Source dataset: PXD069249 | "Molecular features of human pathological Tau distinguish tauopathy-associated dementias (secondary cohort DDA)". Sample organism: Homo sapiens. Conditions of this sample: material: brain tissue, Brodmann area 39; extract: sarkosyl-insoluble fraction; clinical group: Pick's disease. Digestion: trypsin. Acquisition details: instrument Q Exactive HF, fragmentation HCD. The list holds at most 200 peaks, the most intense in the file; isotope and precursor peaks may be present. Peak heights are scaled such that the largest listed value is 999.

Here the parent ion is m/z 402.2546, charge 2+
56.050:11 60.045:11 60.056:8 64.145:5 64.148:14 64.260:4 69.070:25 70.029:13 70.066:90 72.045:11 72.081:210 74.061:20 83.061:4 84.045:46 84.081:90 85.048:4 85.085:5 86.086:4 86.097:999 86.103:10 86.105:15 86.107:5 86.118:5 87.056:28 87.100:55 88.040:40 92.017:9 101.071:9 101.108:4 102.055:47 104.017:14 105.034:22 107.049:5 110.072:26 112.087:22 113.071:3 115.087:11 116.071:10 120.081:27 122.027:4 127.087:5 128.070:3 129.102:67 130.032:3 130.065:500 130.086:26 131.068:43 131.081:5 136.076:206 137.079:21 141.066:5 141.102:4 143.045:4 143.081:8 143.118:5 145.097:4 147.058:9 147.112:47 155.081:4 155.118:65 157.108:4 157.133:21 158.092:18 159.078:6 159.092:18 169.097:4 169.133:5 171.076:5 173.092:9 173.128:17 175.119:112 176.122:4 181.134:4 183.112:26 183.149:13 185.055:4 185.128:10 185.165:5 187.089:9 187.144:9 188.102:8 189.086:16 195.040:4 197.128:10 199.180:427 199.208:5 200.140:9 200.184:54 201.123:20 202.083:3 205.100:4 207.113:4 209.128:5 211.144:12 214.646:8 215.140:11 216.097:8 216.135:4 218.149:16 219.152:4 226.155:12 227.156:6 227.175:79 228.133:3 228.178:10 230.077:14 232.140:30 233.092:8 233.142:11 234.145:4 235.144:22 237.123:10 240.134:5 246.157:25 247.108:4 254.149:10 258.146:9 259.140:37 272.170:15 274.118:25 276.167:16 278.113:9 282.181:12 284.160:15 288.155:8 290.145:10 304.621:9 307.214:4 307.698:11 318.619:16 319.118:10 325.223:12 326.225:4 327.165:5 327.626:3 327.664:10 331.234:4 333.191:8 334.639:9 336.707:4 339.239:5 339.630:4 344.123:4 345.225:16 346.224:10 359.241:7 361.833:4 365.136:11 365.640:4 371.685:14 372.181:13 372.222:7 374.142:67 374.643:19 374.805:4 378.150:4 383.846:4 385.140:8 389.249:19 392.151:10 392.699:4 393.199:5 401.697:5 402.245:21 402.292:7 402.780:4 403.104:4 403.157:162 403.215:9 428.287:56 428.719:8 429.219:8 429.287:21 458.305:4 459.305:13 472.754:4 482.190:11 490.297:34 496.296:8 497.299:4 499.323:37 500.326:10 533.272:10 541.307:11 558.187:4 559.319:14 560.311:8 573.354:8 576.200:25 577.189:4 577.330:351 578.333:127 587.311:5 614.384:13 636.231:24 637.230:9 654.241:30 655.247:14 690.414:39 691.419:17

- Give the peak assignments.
  60.045: Imm-S | 74.061: Imm-T | 86.097: Imm-L/I | 112.087: Imm-R-17 | 157.108: y1-18 | 158.092: y1-17 | 171.076: internal-ST-18 | 173.128: internal-IS-28 | 175.119: y1 | 176.122: y1 13C | 183.112: internal-IS-18 | 187.144: internal-TI-28 | 189.086: internal-ST | 197.128: internal-TI-18 | 199.180: a2 | 200.184: a2 13C | 201.123: internal-IS | 215.140: internal-TI | 227.175: b2 | 228.178: b2 13C | 259.140: y2-17 | 276.167: y2 | 336.707: y6-18^2+ | 372.222: y3-17 | 389.249: y3 | 403.215: internal-STIT | 490.297: y4 | 559.319: y5-18 | 577.330: y5 | 578.333: y5 13C | 690.414: y6 | 691.419: y6 13C

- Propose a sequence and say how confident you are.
  IISTITR (0.98)

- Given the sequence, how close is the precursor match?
  Error +4.2 ppm vs. calculated m/z 402.2529.

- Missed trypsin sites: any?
  None present.